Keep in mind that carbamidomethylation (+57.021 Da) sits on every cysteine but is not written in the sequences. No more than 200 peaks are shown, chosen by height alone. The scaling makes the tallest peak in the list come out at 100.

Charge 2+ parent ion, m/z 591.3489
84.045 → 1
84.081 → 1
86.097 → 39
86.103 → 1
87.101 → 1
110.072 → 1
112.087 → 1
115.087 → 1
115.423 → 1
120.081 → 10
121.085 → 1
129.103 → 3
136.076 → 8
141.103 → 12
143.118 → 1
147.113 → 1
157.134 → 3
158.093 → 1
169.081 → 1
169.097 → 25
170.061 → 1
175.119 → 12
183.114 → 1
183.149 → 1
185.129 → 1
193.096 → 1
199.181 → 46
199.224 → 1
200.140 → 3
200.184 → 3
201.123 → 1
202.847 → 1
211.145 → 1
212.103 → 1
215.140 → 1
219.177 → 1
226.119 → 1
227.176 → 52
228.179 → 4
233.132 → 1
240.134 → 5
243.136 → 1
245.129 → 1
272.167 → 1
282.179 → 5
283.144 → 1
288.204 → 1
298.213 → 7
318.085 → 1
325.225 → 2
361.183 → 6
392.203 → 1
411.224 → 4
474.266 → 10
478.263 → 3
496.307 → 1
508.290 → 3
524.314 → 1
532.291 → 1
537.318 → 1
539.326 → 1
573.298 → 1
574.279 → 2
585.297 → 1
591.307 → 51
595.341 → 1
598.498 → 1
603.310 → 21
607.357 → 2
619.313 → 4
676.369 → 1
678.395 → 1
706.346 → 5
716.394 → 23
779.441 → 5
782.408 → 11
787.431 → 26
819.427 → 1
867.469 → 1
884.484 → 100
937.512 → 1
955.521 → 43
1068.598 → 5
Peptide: ILAPAIELGER
P(correct): 99%
Chemical formula: C53H92N14O16
Theoretical neutral mass: 1180.6816 Da
Mass error: +1.4 ppm
Intensity explained: 76%
Bond coverage: 9 of 10
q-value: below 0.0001
Observed mass: 1180.683 Da
Matched peaks:
175.119,y1 +R
361.183,y3 +GE
474.266,y4 +L
603.310,y5 +E
716.394,y6 +I
787.431,y7 +A
884.484,y8 +P
955.521,y9 +A
478.263,y9++
1068.598,y10 +L
227.176,b2 +IL
298.213,b3 +A
158.093,y1-NH3
585.297,y5-H2O
937.512,y9-H2O
199.181,a2
141.103,int(AP-CO)
157.134,int(LA-CO)
169.097,int(AP)
185.129,int(LA)
215.140,int(IE-CO)
240.134,int(APA)
243.136,int(IE)
282.179,int(LAP)
411.224,int(PAIE)
84.045,immonium E-H2O
86.097,immonium L/I
112.087,immonium R-NH3
87.101,immonium L/I isotope
200.184,a2 isotope
228.179,b2 isotope

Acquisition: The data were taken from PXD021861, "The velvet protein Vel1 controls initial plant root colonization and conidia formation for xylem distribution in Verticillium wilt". Source species: Verticillium dahliae JR2. Digest: trypsin. Analysis was carried out on Q Exactive HF. Multiply charged fragments may be listed at their singly charged m/z, since the data were charge-deconvoluted.